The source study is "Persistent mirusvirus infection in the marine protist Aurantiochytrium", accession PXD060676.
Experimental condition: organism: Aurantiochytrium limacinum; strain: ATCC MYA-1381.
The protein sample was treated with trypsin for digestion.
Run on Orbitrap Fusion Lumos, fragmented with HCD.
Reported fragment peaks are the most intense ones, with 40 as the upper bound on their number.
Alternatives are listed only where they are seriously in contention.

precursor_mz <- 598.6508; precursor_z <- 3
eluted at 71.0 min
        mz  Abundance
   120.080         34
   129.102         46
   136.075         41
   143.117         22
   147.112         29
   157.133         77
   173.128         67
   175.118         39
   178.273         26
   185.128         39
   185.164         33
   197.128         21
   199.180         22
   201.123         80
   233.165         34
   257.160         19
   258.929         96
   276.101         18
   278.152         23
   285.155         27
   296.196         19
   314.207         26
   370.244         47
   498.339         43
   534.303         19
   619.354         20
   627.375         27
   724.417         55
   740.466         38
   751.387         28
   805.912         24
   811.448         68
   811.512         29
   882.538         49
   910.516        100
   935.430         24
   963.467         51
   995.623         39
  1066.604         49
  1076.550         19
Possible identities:
  AIGPLHELPDYNWLR	fairly high, 85%
  something unlisted	very low, 15%
Chemical formula: C84H124N22O22
Theoretical neutral mass: 1792.9261 Da
Precursor error: +2.5 ppm
Explained intensity: 25%
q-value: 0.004
Neutral mass: 1792.931 Da
Cleavage: one end was not made by the enzyme
Matched peaks: 136.075 (imm(Y)); 157.133 (a2); 175.118 (y1); 185.128 (b2); 751.387 (y5); 910.516 (b9-H2O); 963.467 (y7); 1076.550 (y8)